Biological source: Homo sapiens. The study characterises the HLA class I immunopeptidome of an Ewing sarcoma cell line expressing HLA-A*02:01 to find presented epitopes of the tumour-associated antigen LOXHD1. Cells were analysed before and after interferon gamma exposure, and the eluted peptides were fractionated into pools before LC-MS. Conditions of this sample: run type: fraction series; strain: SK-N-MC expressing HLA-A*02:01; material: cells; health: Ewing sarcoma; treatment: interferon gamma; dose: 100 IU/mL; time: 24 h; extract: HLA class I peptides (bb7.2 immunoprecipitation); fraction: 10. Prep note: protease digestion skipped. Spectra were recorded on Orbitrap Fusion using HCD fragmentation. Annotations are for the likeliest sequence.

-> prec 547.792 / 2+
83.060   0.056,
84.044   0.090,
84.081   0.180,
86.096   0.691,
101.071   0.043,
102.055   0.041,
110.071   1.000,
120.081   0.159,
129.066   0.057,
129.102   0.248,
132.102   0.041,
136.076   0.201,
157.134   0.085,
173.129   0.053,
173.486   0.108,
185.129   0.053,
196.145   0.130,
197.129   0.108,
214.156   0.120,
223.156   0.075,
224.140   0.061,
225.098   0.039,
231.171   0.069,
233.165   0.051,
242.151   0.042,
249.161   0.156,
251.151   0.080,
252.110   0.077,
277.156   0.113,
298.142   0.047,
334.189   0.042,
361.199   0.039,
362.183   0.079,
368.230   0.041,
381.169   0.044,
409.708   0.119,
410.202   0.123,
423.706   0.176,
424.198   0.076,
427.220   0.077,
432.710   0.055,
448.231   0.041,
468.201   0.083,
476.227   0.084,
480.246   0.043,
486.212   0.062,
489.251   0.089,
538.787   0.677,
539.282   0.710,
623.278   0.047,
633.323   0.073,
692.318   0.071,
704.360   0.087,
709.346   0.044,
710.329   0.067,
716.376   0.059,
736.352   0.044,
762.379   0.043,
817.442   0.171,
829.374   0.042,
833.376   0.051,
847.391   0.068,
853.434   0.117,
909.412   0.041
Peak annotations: 231.171 = y2 +LV, 368.230 = y3 +H, 716.376 = y6 +NFS, 853.434 = y7 +H, 427.220 = y7++, 242.151 = b2 +QI, 432.710 = b7++, 489.251 = b8++ +L, 224.140 = b2-H2O, 361.199 = b3-H2O, 362.183 = b3-NH3, 476.227 = b4-NH3, 709.346 = b6-H2O, 710.329 = b6-NH3, 847.391 = b7-NH3, 423.706 = b7-H2O++, 424.198 = b7-NH3++, 480.246 = b8-H2O++, 101.071 = a1, 214.156 = a2, 538.787 = precursor-H2O++, 539.282 = precursor-NH3++, 223.156 = int IH-CO, 225.098 = int SH, 251.151 = int IH, 252.110 = int HN, 486.212 = int HNFS, 84.044 = Q-NH3 immonium, 86.096 = L/I immonium, 110.071 = H immonium, 120.081 = F immonium
Proposed peptide: QIHNFSHLV, 0.99
Intensity explained: 64%; Bonds covered: 5 of 8; Taxon: Homo sapiens; Precursor neutral mass: 1093.569 Da; Order taken from the database: Q1-I2, N4-S6